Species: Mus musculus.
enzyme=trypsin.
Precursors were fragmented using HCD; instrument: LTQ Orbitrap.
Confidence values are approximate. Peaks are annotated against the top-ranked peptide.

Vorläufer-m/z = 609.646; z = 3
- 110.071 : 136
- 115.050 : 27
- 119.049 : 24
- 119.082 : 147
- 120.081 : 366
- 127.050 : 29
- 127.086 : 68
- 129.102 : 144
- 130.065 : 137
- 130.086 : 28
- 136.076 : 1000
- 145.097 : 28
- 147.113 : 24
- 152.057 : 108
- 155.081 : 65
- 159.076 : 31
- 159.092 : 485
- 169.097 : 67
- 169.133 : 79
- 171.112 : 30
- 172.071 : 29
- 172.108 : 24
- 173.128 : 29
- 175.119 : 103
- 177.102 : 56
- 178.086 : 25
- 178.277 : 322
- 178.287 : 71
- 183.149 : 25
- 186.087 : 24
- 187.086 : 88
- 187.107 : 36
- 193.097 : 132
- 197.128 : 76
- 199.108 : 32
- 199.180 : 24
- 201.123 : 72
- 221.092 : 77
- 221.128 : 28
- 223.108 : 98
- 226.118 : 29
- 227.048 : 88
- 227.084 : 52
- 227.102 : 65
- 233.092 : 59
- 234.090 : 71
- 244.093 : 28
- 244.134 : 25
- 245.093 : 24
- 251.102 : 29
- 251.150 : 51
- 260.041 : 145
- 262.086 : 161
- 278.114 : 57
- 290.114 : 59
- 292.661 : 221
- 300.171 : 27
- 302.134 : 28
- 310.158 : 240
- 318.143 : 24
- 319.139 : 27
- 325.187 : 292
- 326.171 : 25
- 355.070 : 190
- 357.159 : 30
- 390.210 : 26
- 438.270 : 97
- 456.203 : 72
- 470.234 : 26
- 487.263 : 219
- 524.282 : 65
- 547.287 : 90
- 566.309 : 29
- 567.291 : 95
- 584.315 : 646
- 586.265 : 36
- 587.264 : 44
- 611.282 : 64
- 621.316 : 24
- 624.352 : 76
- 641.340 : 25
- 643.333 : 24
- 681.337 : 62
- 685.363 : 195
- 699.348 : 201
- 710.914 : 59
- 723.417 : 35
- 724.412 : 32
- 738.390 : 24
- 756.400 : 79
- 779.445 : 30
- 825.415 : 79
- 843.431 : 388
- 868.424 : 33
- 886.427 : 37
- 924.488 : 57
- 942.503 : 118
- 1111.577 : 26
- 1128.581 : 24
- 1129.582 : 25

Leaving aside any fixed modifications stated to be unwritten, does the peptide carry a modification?
Yes, the following: carbamidomethylation on C2.

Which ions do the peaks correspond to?
584.315 → y6
159.092 → imm. W
843.431 → y9
325.187 → int. PVQ
292.661 → y6++
487.263 → y5
699.348 → b6
685.363 → y7
262.086 → b2
942.503 → y10
175.119 → y1
438.270 → int. PVQL
567.291 → y6-NH3
825.415 → y9-H2O
756.400 → y8
624.352 → int. PVQLW
234.090 → a2
681.337 → b6-H2O
924.488 → y10-H2O
586.265 → b5
723.417 → int. PVQLWV
357.159 → int. C(cam)PV
226.118 → int. PAG
566.309 → y6-H2O
470.234 → y5-NH3
390.210 → y4
1129.582 → y11 13C
244.134 → y5++
1128.581 → y11
738.390 → y8-H2O

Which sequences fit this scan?
1. TC(cam)PVQLWVSATPPAGSR [0.99]

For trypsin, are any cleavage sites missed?
No missed cleavages.

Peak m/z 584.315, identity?
What appears at m/z 584.315 is y6, namely the last 6 residues (PPAGSR), charge 1+.

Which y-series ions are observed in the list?
y1, y4, y5, y6, y7, y8, y9, y10 and y11.